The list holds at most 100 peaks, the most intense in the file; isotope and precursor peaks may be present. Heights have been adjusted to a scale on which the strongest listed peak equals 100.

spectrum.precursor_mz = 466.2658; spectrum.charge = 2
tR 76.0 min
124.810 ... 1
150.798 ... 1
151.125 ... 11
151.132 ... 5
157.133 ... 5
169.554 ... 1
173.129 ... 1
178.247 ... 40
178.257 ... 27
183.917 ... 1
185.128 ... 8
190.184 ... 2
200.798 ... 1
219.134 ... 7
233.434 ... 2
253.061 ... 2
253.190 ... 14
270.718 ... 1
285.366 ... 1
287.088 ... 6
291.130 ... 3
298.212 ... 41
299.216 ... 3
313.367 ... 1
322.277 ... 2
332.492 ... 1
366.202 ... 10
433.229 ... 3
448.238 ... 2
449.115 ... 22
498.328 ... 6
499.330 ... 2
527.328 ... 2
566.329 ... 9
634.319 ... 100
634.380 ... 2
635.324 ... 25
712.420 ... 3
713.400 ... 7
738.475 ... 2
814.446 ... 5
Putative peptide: ALLPGNFTV [0.99]
Monoisotopic mass: 930.5175 Da | Precursor mass error: -0.5 ppm | Backbone bonds with an ion: 5 of 8
Annotation:
219.134: y2
366.202: y3
634.319: y6
185.128: b2
298.212: b3
566.329: b6
713.400: b7
814.446: b8
157.133: a2
299.216: b3 iso1
635.324: y6 iso1

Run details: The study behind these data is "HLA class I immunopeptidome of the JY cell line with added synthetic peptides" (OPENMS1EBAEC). The sample was taken from Homo sapiens. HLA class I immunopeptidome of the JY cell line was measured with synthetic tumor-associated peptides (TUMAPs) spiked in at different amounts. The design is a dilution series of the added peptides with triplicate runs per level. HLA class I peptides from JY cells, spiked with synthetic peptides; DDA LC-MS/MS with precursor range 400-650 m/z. Recorded for this sample: strain: JY cell line. The analysis was done without digesting the sample with a protease. Fragment ions were generated by CID.